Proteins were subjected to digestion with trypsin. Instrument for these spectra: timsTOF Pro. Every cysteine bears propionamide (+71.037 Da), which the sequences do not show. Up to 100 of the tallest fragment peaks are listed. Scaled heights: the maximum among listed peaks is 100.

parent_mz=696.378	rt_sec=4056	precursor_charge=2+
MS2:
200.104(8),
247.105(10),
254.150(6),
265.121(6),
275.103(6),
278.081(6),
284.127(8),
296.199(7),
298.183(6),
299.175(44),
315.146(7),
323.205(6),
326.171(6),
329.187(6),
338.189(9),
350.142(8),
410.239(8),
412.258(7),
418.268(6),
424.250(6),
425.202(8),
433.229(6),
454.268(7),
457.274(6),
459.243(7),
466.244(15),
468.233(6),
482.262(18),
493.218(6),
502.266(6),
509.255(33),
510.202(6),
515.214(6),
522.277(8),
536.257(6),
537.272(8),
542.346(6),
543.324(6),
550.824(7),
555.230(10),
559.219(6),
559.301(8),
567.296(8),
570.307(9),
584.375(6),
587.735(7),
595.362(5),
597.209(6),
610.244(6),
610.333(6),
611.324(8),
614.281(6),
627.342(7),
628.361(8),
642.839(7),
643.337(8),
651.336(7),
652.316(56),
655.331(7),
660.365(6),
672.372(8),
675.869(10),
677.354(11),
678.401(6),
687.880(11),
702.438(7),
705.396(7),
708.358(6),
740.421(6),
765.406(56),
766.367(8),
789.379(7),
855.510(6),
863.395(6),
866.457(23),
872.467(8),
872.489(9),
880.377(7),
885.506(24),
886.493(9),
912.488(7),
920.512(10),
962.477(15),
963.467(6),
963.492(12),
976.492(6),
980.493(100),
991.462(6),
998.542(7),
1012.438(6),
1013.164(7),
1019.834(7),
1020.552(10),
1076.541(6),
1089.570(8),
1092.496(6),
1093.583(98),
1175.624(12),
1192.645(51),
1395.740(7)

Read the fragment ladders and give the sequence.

The precursor has m/z 696.378 and charge 2+, which gives a neutral mass of 1390.741 Da.

The y-ion series, read from the C-terminus, with a start of 19.018 (water plus a proton):
y2 338.189: +319.171 = a gap that may be R + Y (this step gives no order)
y3 466.244: +128.055 = Q
y4 652.316: +186.072 = W
y5 765.406: +113.090 = L/I
y6 866.457: +101.051 = T
y7 980.493: +114.036 = N
y8 1093.583: +113.090 = L/I
y9 1192.645: +99.062 = V
What is left from the last y ion to MH+: 199.10 = a gap that may be A + Q (this step gives no order)

b ions in order from the N-terminus, measured from a proton (1.007):
b2 200.104: +199.097 = a gap that may be A + Q (this step gives no order)
b3 299.175: +99.071 = V
b4 412.258: +113.083 = L/I
b6 627.342: +215.084 = a gap that may be N + T, or Q + S (this step gives no order)
b7 740.421: +113.079 = L/I

Together the steps give [gap 199.097]VLNTLWQ[gap 319.171], with each open stretch written as its mass. Each L may be isoleucine.

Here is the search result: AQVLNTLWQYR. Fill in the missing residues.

199.097: AQ, 199.096 by calculation
319.171: YR, 319.164 by calculation
Peptide mass: 1390.736 Da (calculated).

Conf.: secure
Peak labels:
| m/z | ion |
|---|---|
| 200.104 | b2 |
| 299.175 | b3 |
| 315.146 | WQ internal |
| 338.189 | y2 |
| 412.258 | b4 |
| 466.244 | y3 |
| 627.342 | b6 |
| 652.316 | y4 |
| 740.421 | b7 |
| 765.406 | y5 |
| 866.457 | y6 |
| 962.477 | y7-H2O |
| 963.467 | y7-NH3 |
| 980.493 | y7 |
| 1076.541 | y8-NH3 |
| 1093.583 | y8 |
| 1175.624 | y9-NH3 |
| 1192.645 | y9 |